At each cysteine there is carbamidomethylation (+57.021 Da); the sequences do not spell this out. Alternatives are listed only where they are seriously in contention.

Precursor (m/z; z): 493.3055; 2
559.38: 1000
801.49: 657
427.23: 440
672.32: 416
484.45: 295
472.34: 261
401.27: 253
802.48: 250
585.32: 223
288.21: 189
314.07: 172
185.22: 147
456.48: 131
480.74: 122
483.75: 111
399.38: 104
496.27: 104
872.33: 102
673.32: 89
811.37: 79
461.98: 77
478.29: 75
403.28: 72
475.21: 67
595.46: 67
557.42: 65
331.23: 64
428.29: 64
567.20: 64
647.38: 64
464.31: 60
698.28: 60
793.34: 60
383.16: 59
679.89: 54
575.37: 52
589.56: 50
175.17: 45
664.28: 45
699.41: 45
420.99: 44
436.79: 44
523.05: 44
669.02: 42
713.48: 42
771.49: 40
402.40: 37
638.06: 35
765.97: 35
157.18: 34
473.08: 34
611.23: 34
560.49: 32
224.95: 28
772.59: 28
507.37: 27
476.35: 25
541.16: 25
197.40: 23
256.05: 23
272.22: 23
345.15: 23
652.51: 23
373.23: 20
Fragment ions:
175.17,y(1) +R
288.21,y(2) +I
401.27,y(3) +I
472.34,y(4) +A
559.38,y(5) +S
672.32,y(6) +L
801.49,y(7) +E
436.79,y(8)^2 +A
185.22,b(2) +IA
314.07,b(3) +E
427.23,b(4) +L
585.32,b(6) +SA
496.27,b(5)-18
484.45,precursor-18^2
402.40,y(3) isotope
428.29,b(4) isotope
560.49,y(5) isotope
673.32,y(6) isotope
802.48,y(7) isotope
Peptide call: IAELSAIIR, probability 99%
Modified residues: none
Molecular formula: C44H80N12O13
Theoretical neutral mass: 984.5968 Da
Precursor error: -0.3 ppm
Matched intensity: 66%
Cleavages seen: 8 of 8

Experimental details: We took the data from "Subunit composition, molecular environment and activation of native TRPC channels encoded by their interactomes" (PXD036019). The study's record names Mus musculus and Rattus norvegicus. Experimental condition: material: brain plasma membrane-enriched fraction; genotype: wild type; extract: solubilised in ComplexioLyte CL-91. Enzyme: trypsin. Fragments were measured at unit resolution, so match them within 0.5 m/z.